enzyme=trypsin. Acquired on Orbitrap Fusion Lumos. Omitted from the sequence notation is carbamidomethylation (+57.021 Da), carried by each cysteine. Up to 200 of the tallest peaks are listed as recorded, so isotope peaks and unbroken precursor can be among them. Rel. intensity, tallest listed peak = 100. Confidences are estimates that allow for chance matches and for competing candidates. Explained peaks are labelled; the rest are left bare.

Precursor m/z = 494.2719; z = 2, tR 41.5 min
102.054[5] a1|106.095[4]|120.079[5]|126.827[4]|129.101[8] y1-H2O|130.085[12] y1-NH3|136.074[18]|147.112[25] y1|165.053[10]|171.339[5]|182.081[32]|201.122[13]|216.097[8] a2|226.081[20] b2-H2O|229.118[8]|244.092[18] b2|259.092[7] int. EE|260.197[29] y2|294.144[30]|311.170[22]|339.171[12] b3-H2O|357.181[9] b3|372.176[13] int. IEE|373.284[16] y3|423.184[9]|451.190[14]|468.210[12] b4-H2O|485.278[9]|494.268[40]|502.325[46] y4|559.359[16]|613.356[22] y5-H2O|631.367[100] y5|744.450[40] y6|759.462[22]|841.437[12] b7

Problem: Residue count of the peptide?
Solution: A total of 8 residues.

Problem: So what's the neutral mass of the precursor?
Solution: Mass (neutral) 986.529 Da, computed as (m/z − 1.00728) × 2.

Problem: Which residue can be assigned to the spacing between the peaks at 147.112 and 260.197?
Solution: A residue mass of 113.084, that of leucine or isoleucine (L/I), matches the observed gap of 113.085.

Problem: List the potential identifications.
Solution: {"ENIEEIIK": 0.99}

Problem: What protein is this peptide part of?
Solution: alanine transaminase (Alat, Q9VYD9), residues 333 to 340.

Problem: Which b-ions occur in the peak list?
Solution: b2, b3 and b7.

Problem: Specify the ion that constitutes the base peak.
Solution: Identity of m/z 631.367: y5 - the last 5 residues (EEIIK), charge 1+.

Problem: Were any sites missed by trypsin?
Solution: Zero.